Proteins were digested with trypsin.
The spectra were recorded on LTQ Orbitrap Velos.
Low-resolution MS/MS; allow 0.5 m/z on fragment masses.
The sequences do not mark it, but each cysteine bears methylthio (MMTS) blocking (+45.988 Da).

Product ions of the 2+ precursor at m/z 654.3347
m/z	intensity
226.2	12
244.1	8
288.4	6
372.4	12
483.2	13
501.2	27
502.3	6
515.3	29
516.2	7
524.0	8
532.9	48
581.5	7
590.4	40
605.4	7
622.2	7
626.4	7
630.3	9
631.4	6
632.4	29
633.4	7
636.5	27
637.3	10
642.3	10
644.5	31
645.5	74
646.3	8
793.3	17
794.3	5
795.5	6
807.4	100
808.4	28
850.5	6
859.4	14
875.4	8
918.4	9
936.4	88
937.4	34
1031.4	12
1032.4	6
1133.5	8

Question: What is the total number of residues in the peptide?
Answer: 11 amino acid residues.

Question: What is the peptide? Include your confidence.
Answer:
- GADKEYENIIR (very high)

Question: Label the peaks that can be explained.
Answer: 226.2: b3-H2O, 244.1: b3, 483.2: b5-H2O, 501.2: b5, 502.3: b5 M+1, 515.3: y4, 516.2: y4 M+1, 532.9: y8++, 590.4: y9++, 626.4: y5-H2O, 644.5: y5, 645.5: precursor-H2O++, 793.3: b7, 794.3: b7 M+1, 807.4: y6, 808.4: y6 M+1, 918.4: y7-H2O, 936.4: y7, 937.4: y7 M+1, 1133.5: b10